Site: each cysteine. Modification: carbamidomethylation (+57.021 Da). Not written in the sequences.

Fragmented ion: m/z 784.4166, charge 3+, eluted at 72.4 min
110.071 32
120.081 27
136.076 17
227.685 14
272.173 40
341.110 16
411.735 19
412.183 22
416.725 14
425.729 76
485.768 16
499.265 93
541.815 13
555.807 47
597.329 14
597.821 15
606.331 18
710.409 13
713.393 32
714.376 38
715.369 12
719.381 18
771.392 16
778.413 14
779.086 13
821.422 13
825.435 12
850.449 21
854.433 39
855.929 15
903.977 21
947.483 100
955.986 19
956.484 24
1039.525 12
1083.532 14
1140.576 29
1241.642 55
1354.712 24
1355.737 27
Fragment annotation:
710.41 y6
825.44 y7
1039.53 y9
1140.58 y10
1241.64 y11
1354.71 y12
713.39 b7
850.45 b8
425.73 b8++
499.27 b9++
555.81 b10++
606.33 b11++
714.38 b13++
821.42 b15++
416.73 b8-H2O++
597.33 b11-H2O++
597.82 b11-NH3++
855.93 b16-H2O++
955.99 b18-H2O++
956.48 b18-NH3++
778.41 parent-H2O+++
110.07 imm H
120.08 imm F
136.08 imm Y
Shortlist:
1) GRGELVTHFLTTDVDSLSYLK (probable)
Modified residues: none | Molecular formula: C105H167N27O34 | Monoisotopic mass: 2350.2169 Da | Share of listed intensity explained: 63% | Cleavages seen: 9 of 20 | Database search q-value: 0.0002 | Protein: Transport and Golgi organization protein 2 homolog (TANGO2, Q6ICL3) | Residues: 87-107 | Species: Homo sapiens | Measured neutral mass: 2350.228 Da

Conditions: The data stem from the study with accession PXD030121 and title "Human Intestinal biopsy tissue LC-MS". Taxon: Homo sapiens. Recorded for this sample: material: colon biopsy tissue; clinical group: severe ulcerative colitis; treatment: none (no infliximab history). Cleaved with trypsin. Instrument: Orbitrap Exploris 480 (fragmentation by HCD).